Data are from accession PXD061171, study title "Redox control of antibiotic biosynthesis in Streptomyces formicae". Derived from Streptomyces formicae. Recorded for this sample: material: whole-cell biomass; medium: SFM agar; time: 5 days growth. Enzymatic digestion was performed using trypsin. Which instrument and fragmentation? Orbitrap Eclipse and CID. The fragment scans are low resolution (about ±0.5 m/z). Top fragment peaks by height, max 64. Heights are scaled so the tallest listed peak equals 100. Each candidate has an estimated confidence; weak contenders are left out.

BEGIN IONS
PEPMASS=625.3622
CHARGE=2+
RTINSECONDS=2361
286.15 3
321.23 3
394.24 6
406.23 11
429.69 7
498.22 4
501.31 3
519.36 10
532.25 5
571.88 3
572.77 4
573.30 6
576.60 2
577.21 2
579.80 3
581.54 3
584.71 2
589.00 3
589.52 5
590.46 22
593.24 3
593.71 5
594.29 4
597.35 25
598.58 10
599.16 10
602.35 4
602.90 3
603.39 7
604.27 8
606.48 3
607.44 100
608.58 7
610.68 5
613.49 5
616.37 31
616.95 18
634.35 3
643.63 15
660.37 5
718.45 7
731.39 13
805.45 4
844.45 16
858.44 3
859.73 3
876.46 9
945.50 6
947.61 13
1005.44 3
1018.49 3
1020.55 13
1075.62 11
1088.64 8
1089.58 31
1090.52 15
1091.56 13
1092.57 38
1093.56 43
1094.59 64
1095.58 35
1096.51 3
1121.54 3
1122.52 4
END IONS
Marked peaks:
616.37 → precursor-H2O++
590.46 → b3
844.45 → y8
731.39 → y7
947.61 → b7
406.23 → b1
1075.62 → b8
519.36 → b2
876.46 → b6
718.45 → b4
660.37 → y6
532.25 → y5
805.45 → b5
858.44 → b6-H2O
286.15 → y2-NH3
501.31 → b2-H2O
Potential peptides:
* [TMTpro]-TIAQSAAQR, probability 99%
Modifications: a TMTpro tag on the N-terminus
Elemental formula: C46[13C]7H93N15[15N]2O17
Calculated mass: 1248.7111 Da
Precursor error: -1.0 ppm
Matched intensity: 22%
Bonds covered: 8 of 8
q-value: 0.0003
Protein's organism: Streptomyces formicae
Observed mass: 1248.710 Da